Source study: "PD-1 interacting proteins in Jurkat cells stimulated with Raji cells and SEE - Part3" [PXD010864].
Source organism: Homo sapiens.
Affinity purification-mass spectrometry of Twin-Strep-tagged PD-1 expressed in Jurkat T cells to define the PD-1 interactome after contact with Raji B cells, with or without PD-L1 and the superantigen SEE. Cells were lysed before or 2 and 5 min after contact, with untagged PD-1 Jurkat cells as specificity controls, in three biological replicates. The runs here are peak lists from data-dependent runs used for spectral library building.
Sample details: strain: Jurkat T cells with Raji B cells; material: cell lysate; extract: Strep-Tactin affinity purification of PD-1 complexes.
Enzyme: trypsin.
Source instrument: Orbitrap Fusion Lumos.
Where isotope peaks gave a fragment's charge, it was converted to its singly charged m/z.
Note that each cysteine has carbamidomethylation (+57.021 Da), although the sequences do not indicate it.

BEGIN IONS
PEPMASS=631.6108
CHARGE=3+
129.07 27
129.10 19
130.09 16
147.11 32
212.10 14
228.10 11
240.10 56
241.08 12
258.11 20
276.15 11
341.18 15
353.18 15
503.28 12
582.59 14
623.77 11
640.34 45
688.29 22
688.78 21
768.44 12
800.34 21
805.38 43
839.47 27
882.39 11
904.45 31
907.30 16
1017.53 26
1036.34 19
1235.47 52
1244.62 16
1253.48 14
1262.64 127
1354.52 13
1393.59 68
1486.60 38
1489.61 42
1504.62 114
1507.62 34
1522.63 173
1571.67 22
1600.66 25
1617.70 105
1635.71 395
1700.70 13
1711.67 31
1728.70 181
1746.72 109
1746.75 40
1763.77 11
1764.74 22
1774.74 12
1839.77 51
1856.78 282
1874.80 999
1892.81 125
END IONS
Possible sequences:
1) EQLEEEEEAKHNLEK, carrying a calcium ion in place of two protons (+37.947 Da) at an undetermined site, probability 90%
Source protein: Myosin-9 (MYH9, P35579) | Protein positions: 1343-1357 | Species: Homo sapiens
Peak labels:
  1635.71 y13
  1728.70 b14-H2O
  1522.63 y12
  1892.81 p
  1504.62 y12-H2O
  1746.72 b14
  1393.59 y11
  240.10 b2-H2O
  1235.47 b10-H2O
  640.34 y5
  1746.75 y14-NH3
  147.11 y1
  839.47 y7
  688.29 y11-H2O²⁺
  800.34 b13-H2O²⁺
  688.78 y11-NH3²⁺
  258.11 b2
  129.10 y1-H2O
  1036.34 b8-H2O
  130.09 y1-NH3
  907.30 b7-H2O
  353.18 b3-H2O
  1253.48 b10
  768.44 y6
  503.28 y4
  241.08 b2-NH3
  882.39 y14²⁺
  276.15 y2
  1763.77 y14